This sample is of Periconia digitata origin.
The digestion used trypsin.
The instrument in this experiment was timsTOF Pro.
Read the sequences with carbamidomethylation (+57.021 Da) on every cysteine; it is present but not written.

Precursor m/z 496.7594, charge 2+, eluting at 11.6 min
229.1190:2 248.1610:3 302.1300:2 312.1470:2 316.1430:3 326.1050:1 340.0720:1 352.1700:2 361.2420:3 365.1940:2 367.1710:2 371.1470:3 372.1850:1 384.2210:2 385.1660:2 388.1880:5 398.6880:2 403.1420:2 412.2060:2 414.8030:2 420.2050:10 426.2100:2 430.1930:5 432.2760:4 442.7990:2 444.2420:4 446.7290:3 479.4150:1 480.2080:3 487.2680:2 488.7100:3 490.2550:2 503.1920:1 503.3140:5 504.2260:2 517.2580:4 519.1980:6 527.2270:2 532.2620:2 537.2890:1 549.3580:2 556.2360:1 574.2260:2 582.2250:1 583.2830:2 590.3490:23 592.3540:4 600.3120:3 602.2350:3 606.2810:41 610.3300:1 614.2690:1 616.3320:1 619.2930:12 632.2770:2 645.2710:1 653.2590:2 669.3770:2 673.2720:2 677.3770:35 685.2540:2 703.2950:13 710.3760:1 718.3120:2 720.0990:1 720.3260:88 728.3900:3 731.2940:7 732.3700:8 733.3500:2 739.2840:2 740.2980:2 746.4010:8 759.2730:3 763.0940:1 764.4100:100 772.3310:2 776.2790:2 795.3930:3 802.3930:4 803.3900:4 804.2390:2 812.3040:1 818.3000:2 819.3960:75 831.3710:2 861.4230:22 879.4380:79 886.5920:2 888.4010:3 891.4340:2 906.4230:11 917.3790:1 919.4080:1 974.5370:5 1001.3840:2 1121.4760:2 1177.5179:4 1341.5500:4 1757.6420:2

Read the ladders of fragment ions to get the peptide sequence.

Since the precursor at m/z 496.7594 has charge 2+, its neutral mass is 991.504 Da.

y ladder, starting at 19.018 for water plus a proton, read from the C-terminus:
y2 248.1610: +229.1432 = tentatively K + T, order unknown
y3 361.2420: +113.0810 = L/I
y4 432.2760: +71.0340 = A
y5 503.3140: +71.0380 = A
y6 590.3490: +87.0350 = S
y7 677.3770: +87.0280 = S
y8 764.4100: +87.0330 = S
y9 879.4380: +115.0280 = D
From the end of the y ladder to the whole peptide (MH+): 113.07 = L/I

Starting from a proton (1.007), the b series reads from the N-terminus:
b2 229.1190: +228.1117 = tentatively D + L/I, or E + V, or M + P, order unknown
b3 316.1430: +87.0240 = S
b ion 632.2770: +316.1340 = tentatively C(+57.02) + R, order unknown
Delta mass, final b ion to full peptide (MH+ minus water): 342.22 = a gap, not read here

The steps fix LDSSSAAL(229.1432 Da), where a mass stands for residues that they leave open. L is written for L/I.

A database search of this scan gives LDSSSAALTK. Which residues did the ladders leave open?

- TK: calculated 229.143, observed 229.1432
Total: 991.519 Da calculated, 991.504 Da from the precursor.

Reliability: 0.99
Peak identities: 248.1610 (y(2)), 361.2420 (y(3)), 432.2760 (y(4)), 503.3140 (y(5)), 590.3490 (y(6)), 677.3770 (y(7)), 764.4100 (y(8)), 879.4380 (y(9)), 229.1190 (b(2)), 316.1430 (b(3)), 632.2770 (b(7)), 746.4010 (y(8)-H2O), 861.4230 (y(9)-H2O), 385.1660 (b(4)-H2O), 614.2690 (b(7)-H2O)
Likely also present: SSVNWSDAK, 2+, precursor 497.23. Ions: 420.2050 (y(4)), 606.2810 (y(5)), 720.3260 (y(6)), 819.3960 (y(7)), 906.4230 (y(8))